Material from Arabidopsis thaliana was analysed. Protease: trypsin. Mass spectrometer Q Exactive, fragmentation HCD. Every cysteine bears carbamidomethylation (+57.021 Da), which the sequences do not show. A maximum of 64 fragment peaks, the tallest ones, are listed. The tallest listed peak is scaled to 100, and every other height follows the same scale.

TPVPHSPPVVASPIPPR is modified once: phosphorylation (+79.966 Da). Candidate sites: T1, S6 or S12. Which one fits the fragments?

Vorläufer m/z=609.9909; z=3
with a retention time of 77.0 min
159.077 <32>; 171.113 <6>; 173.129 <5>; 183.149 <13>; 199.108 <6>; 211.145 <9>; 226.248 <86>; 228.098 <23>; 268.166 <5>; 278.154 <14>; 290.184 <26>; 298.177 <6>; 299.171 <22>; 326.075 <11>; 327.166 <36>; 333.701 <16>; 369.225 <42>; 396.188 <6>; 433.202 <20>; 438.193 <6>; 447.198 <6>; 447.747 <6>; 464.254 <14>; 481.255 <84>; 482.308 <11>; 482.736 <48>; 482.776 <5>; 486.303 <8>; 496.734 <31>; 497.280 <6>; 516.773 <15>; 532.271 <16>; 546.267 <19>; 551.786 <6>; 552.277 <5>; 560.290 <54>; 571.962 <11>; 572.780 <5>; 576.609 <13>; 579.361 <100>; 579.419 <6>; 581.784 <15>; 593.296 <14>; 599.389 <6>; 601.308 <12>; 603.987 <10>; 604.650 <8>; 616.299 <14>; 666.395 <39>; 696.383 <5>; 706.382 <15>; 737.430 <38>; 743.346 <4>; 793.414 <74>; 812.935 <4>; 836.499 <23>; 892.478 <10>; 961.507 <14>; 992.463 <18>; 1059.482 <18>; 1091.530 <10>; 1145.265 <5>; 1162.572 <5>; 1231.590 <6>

The position is S6, as in TPVPHS(+79.97)PPVVASPIPPR. The ion evidence from b2 at 199.108 and b3 at 298.177 matches a modified S6 and not a modification on T1. Placement on S6 fits b9^2 at 496.734, y6 at 666.395 and y7 at 737.430; placement on S12 does not.

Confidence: 98%
Fragment assignments: 171.113 a2, 199.108 b2, 290.184 y5^2, 298.177 b3, 333.701 y6^2, 369.225 y3, 438.193 b8-18^2, 447.198 b8^2, 447.747 b9-98^2, 482.308 y4, 496.734 b9^2, 497.280 b10-98^2, 546.267 b10^2, 572.780 b11-18^2, 579.361 y5, 581.784 b11^2, 601.308 b6-98, 603.987 precursor-18^3, 616.299 b12-18^2, 666.395 y6, 737.430 y7, 836.499 y8, 992.463 b9, 1091.530 b10, 1162.572 b11, 1231.590 b12-18